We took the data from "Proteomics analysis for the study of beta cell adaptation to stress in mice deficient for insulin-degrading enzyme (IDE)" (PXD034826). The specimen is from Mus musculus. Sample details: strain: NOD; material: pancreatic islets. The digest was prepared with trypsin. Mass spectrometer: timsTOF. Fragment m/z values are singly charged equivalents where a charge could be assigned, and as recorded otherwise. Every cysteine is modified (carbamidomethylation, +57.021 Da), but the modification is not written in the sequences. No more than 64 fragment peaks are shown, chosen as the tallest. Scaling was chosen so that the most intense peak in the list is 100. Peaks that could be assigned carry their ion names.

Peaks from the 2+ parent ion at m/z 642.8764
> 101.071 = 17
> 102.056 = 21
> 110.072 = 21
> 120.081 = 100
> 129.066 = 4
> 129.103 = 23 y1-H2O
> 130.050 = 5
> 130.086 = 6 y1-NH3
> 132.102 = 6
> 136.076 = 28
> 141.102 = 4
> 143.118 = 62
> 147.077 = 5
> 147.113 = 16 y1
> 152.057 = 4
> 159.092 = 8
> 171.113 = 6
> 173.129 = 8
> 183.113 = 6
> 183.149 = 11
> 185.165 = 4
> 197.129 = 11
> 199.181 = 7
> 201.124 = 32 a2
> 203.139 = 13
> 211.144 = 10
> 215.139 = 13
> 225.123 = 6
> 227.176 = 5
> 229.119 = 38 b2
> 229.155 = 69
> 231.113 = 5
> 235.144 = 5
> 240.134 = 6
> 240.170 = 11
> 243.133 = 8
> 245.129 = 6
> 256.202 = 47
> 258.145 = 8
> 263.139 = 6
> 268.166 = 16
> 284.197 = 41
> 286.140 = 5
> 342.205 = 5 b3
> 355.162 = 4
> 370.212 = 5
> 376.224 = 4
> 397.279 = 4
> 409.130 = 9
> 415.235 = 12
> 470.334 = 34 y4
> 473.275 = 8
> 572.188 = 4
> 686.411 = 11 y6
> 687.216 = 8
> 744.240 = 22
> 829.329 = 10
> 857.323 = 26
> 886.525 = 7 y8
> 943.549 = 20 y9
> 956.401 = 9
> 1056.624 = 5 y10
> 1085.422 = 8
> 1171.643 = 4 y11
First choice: IDLGSITDPLIK
Confidence in the match: near certain
Formula: C58H101N13O19 | Intensity explained: 21% | Bond coverage: 7 of 11 | From protein: WD repeat- and FYVE domain-containing protein 4 (Wdfy4, E9Q2M9) | Residues whose order the peaks leave open: S5-I6, T7-D8, P9-I11